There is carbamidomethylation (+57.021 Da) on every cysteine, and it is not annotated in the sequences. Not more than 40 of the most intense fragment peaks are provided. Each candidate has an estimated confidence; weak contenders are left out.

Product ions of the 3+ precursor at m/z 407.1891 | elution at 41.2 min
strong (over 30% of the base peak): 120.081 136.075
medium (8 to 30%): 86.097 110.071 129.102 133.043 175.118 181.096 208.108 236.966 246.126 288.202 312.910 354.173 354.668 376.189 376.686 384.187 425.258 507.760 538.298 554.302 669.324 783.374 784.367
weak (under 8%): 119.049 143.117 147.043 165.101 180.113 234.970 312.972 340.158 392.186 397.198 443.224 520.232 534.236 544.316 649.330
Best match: YCLNDEHIR (prob. 99%)
Formula: C51H78N16O17S
Error: +0.3 ppm
Cleavages seen: 6 of 8
Protein's organism: Bacillus atrophaeus
Residues whose order the peaks leave open: Y1-L3
Marked peaks:
136.075: imm Y
86.097: imm L/I
783.374: y6
175.118: y1
669.324: y5
554.302: y4
425.258: y3
288.202: y2
133.043: imm C(cam)
110.071: imm H
392.186: y6++
520.232: y8-NH3++

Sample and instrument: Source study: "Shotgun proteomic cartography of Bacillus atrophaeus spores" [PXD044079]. The sample was sourced from Bacillus atrophaeus ATCC 9372. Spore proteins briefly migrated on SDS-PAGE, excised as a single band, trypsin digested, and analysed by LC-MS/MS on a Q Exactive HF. Sample conditions: strain: ATCC 9372; material: spores; extract: SDS-PAGE single band, trypsin digest. The peptides come from proteins digested with trypsin. The peptides were measured on Q Exactive HF.